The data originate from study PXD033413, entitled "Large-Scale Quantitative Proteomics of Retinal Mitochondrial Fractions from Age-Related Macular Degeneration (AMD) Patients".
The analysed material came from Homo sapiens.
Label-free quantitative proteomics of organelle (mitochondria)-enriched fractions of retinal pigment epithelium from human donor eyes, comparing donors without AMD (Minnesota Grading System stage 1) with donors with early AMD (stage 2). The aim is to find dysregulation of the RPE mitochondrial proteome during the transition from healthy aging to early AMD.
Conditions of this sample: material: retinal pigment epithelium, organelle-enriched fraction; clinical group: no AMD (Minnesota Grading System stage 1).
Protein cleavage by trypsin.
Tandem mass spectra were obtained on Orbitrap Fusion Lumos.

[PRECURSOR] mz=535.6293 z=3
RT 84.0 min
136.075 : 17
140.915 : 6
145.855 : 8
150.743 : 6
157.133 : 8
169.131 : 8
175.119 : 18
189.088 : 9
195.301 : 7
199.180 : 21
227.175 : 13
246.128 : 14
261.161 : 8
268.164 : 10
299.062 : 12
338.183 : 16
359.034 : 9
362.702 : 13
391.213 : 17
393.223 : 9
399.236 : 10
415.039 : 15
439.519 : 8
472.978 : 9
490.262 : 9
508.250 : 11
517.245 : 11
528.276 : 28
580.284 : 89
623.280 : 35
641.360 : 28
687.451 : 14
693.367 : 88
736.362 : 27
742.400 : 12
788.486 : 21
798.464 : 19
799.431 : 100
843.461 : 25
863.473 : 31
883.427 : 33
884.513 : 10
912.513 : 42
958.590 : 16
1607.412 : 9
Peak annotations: 175.119 -> y1 +R, 338.183 -> y2 +Y, 580.284 -> y4 +NQ, 693.367 -> y5 +L, 863.473 -> y7 +GL, 399.236 -> b3 +RIE, 528.276 -> b4 +E, 641.360 -> b5 +L, 799.431 -> b7 +TG, 912.513 -> b8 +L, 362.702 -> b6-H2O^2+, 391.213 -> b7-H2O^2+, 884.513 -> a8, 199.180 -> int(LL-CO), 227.175 -> int(LL), 136.075 -> immonium Y
Proposed sequence: RIEELTGLLNQYR
Reliability: almost certain, 99%
PTMs: none
Elemental formula: C70H117N21O22
Bonds covered: 9 of 12
Source protein: Liprin-beta-2 (PPFIBP2, Q8ND30)
Location: 299-311
Species: Homo sapiens
Residues the ladder does not order: R1-E3, N10-Q11
Likely co-fragmented peptide: TSFLDDAFR (2+), giving 189.088 -> b2, 393.223 -> y3, 508.250 -> y4, 623.280 -> y5, 736.362 -> y6, 883.427 -> y7